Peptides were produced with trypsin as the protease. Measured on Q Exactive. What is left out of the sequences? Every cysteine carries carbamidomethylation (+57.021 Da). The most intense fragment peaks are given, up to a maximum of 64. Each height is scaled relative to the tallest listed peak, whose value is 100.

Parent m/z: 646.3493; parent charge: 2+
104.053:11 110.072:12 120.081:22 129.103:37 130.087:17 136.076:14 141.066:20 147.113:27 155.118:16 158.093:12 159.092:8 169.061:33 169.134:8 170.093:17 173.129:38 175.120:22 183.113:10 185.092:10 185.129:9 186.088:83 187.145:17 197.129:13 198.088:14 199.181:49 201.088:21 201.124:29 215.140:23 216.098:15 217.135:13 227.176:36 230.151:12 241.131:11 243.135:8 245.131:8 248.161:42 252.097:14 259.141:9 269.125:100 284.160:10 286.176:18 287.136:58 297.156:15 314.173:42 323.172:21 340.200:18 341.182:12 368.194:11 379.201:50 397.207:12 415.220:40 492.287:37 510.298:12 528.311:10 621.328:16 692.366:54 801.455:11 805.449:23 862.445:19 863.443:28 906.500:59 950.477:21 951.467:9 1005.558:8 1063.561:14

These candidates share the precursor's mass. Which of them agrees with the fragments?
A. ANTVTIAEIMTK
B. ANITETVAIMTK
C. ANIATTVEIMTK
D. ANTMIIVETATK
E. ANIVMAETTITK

A: ANTVTIAEIMTK. The b and y ions that match come to 11 for A, 5 for B, 6 for C, 5 for D and 3 for E.

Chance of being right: 99%
Fragment ions: 269.125 b3-H2O, 186.088 b2, 906.500 y8, 287.136 b3, 692.366 y6, 379.201 y3, 314.173 internal IAE, 248.161 y2, 415.220 internal TIAE, 173.129 internal TV-CO, 129.103 y1-H2O, 492.287 y4, 169.061 b2-NH3, 201.124 internal TV, 147.113 y1, 215.140 internal TI, 805.449 y7, 201.088 internal AE, 286.176 internal TIA, 187.145 internal TI-CO, 130.087 y1-NH3, 621.328 y5, 216.098 internal NT, 198.088 internal NT-H2O, 197.129 internal TI-H2O, 158.093 a2, 230.151 y2-H2O, 368.194 b4-H2O, 104.053 imm M, 183.113 internal TV-H2O, 185.129 internal IA, 259.141 a3, 245.131 internal IM, 1005.558 y9, 243.135 internal EI